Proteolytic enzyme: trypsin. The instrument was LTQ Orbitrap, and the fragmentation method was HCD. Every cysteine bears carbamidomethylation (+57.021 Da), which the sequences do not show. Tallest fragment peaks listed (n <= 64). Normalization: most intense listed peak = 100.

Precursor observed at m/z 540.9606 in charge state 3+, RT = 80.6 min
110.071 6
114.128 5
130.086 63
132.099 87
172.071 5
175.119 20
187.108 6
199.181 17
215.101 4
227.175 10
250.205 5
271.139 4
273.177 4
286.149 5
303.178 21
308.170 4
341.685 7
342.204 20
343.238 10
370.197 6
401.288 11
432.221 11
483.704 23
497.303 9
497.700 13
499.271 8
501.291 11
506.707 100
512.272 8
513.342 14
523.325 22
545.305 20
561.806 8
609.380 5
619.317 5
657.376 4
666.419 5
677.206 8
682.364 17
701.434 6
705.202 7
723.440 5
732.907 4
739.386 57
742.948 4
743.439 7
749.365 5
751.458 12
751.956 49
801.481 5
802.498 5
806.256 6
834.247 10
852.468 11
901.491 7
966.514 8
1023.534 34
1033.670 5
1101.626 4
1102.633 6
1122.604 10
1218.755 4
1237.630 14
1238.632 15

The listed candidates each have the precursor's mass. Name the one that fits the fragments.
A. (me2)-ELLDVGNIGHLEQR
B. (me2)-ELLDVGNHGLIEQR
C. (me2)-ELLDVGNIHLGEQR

A, i.e. (me2)-ELLDVGNIGHLEQR. Matched ions (b and y): 16 for A, 13 for B and 14 for C.

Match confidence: fairly high, 90%
Peak identities:
110.07: Imm-H
130.09: a1+
175.12: y1+
271.14: int VGN
286.15: y2-NH3+
303.18: y2+
308.17: int IGH
341.69: y5++
342.20: int LLD
370.20: y6++
432.22: y3+
512.27: y9++
545.31: y4+
561.81: y10++
619.32: y11++
682.36: y5+
739.39: y6+
852.47: y7+
966.51: y8+
1023.53: y9+
1122.60: y10+
1237.63: y11+
1238.63: y11+ M+1